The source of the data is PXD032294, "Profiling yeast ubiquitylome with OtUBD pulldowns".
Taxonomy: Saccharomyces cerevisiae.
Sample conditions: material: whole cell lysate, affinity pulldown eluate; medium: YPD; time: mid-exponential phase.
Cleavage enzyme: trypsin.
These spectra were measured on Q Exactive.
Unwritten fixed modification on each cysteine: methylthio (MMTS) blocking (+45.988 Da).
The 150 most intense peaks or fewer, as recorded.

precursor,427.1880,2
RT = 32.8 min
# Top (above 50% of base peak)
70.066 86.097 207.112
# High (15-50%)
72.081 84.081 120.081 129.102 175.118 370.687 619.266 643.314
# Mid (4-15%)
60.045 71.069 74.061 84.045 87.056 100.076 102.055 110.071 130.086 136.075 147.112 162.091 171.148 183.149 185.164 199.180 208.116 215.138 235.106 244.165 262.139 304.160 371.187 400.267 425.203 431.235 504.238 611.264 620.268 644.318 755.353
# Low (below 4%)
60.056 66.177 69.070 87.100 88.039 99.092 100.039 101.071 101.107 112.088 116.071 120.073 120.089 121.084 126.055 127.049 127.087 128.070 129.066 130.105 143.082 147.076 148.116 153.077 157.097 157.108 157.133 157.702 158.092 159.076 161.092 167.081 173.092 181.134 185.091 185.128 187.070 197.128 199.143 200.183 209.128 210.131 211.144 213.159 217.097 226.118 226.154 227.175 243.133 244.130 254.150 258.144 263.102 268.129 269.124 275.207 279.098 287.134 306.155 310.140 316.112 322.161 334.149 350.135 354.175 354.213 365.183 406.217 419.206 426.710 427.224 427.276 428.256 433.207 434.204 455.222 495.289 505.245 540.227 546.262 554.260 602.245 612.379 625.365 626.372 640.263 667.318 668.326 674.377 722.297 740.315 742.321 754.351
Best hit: SFDAEER, probability 0.99
Modified residues: none; Monoisotopic mass: 852.3614 Da; Precursor mass error: +0.1 ppm; Intensity explained: 31%; Bonds covered: 5 of 6; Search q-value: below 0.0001; Protein: E3 ubiquitin-protein ligase TOM1 (TOM1, Q03280); Location: 3181-3187; Order not shown by the fragments: S1-F2
Annotation: 175.12 [y1], 304.16 [y2], 433.21 [y3], 504.24 [y4], 619.27 [y5], 310.14 [y5++], 235.11 [b2], 350.14 [b3], 157.11 [y1-H2O], 158.09 [y1-NH3], 287.13 [y2-NH3], 602.25 [y5-NH3], 217.10 [b2-H2O], 60.05 [a1], 207.11 [a2], 316.11 [int. DAE], 84.05 [Imm-E-H2O], 88.04 [Imm-D], 102.06 [Imm-E], 112.09 [Imm-R-NH3], 120.08 [Imm-F], 121.08 [Imm-F isotope], 208.12 [a2 isotope], 505.25 [y4 isotope], 620.27 [y5 isotope]